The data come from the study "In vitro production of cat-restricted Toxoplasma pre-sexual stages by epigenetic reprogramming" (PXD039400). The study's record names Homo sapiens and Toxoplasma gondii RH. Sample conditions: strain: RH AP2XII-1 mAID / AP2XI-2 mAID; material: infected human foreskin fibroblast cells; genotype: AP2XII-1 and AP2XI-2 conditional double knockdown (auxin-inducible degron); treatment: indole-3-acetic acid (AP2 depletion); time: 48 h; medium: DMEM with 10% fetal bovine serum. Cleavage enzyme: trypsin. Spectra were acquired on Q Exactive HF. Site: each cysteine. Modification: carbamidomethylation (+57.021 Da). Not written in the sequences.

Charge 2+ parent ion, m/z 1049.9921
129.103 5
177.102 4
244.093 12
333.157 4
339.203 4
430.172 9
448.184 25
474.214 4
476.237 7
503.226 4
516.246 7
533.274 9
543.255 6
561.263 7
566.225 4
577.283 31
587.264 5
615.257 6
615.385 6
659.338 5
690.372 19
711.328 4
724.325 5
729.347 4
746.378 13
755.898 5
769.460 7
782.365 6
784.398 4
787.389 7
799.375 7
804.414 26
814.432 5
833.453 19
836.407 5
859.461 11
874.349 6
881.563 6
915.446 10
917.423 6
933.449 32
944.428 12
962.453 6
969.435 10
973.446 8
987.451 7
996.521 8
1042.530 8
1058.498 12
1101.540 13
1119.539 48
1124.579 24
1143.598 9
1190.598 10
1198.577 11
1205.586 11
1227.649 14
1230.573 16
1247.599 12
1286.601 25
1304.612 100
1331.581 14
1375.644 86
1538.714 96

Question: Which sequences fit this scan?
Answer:
1) GFQDIYAGQWENITDDVK | 99%

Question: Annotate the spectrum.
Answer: 129.103 -> y1-H2O+; 177.102 -> a2+; 244.093 -> internal-QD; 333.157 -> b3+; 430.172 -> b4-H2O+; 448.184 -> b4+; 476.237 -> y4+; 533.274 -> a5+; 543.255 -> b5-H2O+; 561.263 -> b5+; 577.283 -> y5+; 690.372 -> y6+; 724.325 -> b6+; 787.389 -> y7-NH3+; 804.414 -> y7+; 915.446 -> y8-H2O+; 933.449 -> y8+; 962.453 -> b9-H2O+; 1101.540 -> y9-H2O+; 1119.539 -> y9+; 1230.573 -> y10-NH3+; 1247.599 -> y10+; 1286.601 -> y11-H2O+; 1304.612 -> y11+; 1375.644 -> y12+; 1538.714 -> y13+

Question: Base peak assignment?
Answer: The signal at m/z 1304.612 is annotated y11+: the last 11 residues (GQWENITDDVK), charge 1+.